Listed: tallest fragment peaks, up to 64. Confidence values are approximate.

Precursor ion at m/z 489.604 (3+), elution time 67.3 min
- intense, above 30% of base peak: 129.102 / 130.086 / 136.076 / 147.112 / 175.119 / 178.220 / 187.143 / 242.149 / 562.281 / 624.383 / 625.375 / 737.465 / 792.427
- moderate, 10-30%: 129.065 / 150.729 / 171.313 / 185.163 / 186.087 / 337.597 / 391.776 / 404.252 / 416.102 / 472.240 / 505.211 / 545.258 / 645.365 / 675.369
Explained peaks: y1+ 147.112, y5+ 562.281, y6+ 675.369, b5+ 645.365, b6+ 792.427, y1-H2O+ 129.102, y1-NH3+ 130.086, y5-NH3+ 545.258
Top candidate: KLFQQFLQSAEK
Confidence in the match: fairly high, 90%
Mods: none
Explained intensity: 29%
Taxon: Homo sapiens

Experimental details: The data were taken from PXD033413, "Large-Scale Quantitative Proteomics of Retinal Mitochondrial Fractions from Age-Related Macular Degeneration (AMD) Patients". Derived from Homo sapiens. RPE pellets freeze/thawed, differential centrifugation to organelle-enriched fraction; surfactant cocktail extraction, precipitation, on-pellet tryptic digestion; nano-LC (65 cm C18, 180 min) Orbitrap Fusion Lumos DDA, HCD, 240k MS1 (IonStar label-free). The sample: material: retinal pigment epithelium, organelle-enriched fraction; clinical group: no AMD (Minnesota Grading System stage 1). Peptides were generated by digestion with trypsin. Recorded on Orbitrap Fusion Lumos.